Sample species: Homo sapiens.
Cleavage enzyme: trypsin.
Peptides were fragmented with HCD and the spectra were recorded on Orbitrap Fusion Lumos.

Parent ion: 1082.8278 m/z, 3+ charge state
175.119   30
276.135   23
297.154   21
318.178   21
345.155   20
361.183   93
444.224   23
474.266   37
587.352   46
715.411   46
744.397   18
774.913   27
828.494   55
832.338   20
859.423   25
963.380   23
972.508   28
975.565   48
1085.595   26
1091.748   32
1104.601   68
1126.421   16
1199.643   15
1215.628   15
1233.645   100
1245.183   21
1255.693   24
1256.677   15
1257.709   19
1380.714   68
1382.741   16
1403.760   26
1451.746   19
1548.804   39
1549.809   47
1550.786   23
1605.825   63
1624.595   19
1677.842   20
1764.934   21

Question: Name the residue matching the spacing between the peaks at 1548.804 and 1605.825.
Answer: The match is glycine (G): gap 57.021, residue mass 57.021.

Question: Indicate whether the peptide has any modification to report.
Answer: No, nothing to report.

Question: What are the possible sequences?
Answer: AGQSTEEEMYNNESAGPAFEEFLQLLGER (secure)

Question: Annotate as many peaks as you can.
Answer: y1+ (175.119), int. AGPA (297.154), y3+ (361.183), y4+ (474.266), y5+ (587.352), y6+ (715.411), y13++ (774.913), y7+ (828.494), b8+ (832.338), b9+ (963.380), y8+ (975.565), y9+ (1104.601), b10+ (1126.421), y10-H2O+ (1215.628), y10+ (1233.645), y11+ (1380.714), y12+ (1451.746), y13+ (1548.804), y13+ isotope (1549.809), y14+ (1605.825), b15-NH3+ (1624.595)

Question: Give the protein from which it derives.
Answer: Signal-induced proliferation-associated 1-like protein 1 (SIPA1L1, O43166), residues 620 to 648.